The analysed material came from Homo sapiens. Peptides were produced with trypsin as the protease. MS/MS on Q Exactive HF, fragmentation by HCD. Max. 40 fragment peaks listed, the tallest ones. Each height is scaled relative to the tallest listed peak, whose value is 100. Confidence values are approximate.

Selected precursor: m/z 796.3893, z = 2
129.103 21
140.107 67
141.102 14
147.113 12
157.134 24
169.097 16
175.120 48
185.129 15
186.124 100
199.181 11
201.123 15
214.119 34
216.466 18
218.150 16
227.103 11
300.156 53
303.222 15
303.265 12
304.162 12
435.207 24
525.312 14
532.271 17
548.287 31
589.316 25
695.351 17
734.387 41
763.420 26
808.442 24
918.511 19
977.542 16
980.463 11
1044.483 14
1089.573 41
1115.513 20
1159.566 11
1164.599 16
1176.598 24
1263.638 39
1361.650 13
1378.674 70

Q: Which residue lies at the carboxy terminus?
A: The residue is arginine (R).

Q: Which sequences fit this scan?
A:
1) NVDSSGNK(prop)SVLMER	90%

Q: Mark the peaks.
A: 175.120 (y1) | 186.124 (a2) | 214.119 (b2) | 304.162 (y2) | 435.207 (y3) | 548.287 (y4) | 734.387 (y6) | 918.511 (y7) | 1089.573 (y9) | 1176.598 (y10) | 1263.638 (y11) | 1361.650 (y12-NH3) | 1378.674 (y12)